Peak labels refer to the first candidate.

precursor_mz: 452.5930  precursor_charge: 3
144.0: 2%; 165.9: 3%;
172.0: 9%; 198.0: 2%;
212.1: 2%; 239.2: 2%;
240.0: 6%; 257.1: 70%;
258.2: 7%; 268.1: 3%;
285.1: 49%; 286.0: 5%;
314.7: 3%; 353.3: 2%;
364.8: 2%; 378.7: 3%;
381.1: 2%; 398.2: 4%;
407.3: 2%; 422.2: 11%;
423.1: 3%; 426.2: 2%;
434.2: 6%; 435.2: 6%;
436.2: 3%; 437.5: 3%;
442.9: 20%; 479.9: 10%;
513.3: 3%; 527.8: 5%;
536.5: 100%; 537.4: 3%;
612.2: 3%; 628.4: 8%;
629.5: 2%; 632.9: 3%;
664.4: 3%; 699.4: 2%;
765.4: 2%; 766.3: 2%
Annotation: 536.5 y10²⁺; 257.1 a2 or y2-H2O; 285.1 b2; 422.2 y8²⁺; 479.9 y9²⁺; 172.0 b1; 628.4 y6; 398.2 b3; 314.7 y6²⁺; 378.7 y7²⁺; 268.1 b2-NH3; 144.0 a1; 629.5 y6 13C; 364.8 b6²⁺
Assignment: [+57.0215]-NILDSKPAANKK [65%] or another sequence or form [35%]

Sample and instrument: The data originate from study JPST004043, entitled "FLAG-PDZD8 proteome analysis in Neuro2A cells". Species of origin: Mus musculus. The proteins were cleaved with trypsin. The measurements were made on LTQ Orbitrap. Fragment masses are of low resolution, good to about 0.5 m/z.